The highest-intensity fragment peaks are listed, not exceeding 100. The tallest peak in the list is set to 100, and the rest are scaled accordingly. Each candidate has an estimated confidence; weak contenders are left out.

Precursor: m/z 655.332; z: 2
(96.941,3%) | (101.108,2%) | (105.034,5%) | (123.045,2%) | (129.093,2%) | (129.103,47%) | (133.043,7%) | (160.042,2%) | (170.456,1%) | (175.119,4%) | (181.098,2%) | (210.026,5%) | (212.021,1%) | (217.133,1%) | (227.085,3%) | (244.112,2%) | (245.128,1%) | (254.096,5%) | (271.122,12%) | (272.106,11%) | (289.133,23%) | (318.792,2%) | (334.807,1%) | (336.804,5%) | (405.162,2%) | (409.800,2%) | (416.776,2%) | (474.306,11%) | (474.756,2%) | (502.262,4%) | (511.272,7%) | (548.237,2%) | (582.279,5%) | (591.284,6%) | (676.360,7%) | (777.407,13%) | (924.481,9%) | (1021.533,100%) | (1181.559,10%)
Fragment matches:
175.119 y1
474.306 y4
676.360 y6
777.407 y7
924.481 y8
1021.533 y9
511.272 y9++
1181.559 y10
591.284 y10++
289.133 b2
502.262 y9-H2O++
582.279 y10-H2O++
271.122 b2-H2O
272.106 b2-NH3
101.108 a1
217.133 internal PF-CO
245.128 internal PF
405.162 internal C[+57.0215]PF
548.237 internal PFTSD
133.043 imm C(cam)
Leading candidate: KC[+57.0215]PFTSDVSIR
Certainty: 0.99
Modified residues: carbamidomethylation on C2
Molecular formula: C56H92N16O18S
Calculated mass: 1308.6496 Da
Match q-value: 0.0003
Precursor neutral mass: 1308.649 Da

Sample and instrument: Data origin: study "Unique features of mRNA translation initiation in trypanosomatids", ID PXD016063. Species listed for the study: Leishmania tarentolae and Trypanosoma cruzi strain CL Brener. Digestion of the proteins employed trypsin. The mass spectrometer used for acquisition was Q Exactive.